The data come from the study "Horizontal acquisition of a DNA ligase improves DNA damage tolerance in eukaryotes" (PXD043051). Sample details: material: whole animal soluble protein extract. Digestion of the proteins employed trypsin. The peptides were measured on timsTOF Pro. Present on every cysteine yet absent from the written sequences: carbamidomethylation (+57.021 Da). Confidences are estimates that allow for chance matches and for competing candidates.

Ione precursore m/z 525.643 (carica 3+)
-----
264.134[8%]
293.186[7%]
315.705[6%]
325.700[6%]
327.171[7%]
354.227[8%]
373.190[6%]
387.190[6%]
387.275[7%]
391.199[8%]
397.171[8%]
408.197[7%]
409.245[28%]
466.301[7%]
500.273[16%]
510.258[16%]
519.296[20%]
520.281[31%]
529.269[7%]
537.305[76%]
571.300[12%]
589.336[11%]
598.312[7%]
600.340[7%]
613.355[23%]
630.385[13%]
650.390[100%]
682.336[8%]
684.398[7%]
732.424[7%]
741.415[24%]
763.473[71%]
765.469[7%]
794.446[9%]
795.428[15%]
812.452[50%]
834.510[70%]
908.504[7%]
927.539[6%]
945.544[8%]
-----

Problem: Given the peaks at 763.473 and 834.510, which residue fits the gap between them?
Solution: Between the peaks lies a gap of 71.037, matching alanine (A), for which the residue mass is 71.037.

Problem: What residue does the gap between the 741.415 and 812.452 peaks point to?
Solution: The match is alanine (A): gap 71.037, residue mass 71.037.

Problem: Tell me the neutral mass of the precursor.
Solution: The value is 1573.907 Da, the product of (m/z − 1.00728) and 3.

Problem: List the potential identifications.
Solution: {"LKEELQALIQYVK": "99%"}

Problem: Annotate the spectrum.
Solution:
325.700  y5^2
387.190  int. KEE
391.199  int. QYV
409.245  y3
500.273  b4
519.296  y4-H2O
520.281  y4-NH3
537.305  y4
613.355  b5
650.390  y5
741.415  b6
763.473  y6
794.446  b7-H2O
795.428  b7-NH3
812.452  b7
834.510  y7
908.504  b8-NH3
945.544  y8-NH3